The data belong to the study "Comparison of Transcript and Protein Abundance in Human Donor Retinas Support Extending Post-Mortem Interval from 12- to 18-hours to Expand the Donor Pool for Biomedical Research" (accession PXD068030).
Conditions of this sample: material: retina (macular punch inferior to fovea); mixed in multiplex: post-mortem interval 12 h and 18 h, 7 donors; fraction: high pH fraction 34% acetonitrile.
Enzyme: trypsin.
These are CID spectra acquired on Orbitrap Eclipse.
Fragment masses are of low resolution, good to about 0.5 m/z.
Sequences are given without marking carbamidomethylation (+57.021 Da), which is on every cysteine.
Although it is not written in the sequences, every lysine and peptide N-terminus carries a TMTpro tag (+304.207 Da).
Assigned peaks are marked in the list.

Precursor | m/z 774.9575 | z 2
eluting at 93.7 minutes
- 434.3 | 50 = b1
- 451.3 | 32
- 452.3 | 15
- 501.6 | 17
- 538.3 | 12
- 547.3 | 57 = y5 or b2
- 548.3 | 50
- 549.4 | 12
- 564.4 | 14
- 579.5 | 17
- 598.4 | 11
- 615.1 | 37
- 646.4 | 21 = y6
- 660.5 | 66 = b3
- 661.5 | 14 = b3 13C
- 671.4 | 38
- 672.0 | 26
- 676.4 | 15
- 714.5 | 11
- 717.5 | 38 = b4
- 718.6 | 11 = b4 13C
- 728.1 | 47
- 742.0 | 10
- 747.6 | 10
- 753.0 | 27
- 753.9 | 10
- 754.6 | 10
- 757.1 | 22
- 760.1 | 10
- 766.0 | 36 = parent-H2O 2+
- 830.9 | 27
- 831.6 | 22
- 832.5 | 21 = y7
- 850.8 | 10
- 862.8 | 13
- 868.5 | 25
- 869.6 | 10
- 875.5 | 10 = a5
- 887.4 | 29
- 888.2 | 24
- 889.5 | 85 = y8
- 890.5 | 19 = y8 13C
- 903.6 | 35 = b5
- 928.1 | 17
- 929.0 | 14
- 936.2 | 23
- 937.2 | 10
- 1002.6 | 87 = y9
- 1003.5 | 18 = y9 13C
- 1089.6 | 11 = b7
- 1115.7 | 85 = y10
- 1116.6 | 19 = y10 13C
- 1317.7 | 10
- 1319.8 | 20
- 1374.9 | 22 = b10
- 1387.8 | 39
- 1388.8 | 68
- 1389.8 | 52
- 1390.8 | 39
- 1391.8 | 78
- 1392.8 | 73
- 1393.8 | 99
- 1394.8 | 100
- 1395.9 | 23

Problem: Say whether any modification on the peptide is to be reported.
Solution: Negative.

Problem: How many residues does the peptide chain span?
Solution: Residues: 11.

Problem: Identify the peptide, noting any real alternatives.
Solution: ELLGWVSTLAR, almost certain

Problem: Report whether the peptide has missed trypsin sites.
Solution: The peptide contains none.

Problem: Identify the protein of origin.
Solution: Microtubule-actin cross-linking factor 1, isoforms 1/2/3/4/5 (MACF1, Q9UPN3), residues 1433 to 1443.

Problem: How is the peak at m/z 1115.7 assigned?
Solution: m/z 1115.7 = y10; the last 10 residues (LLGWVSTLAR), charge 1+.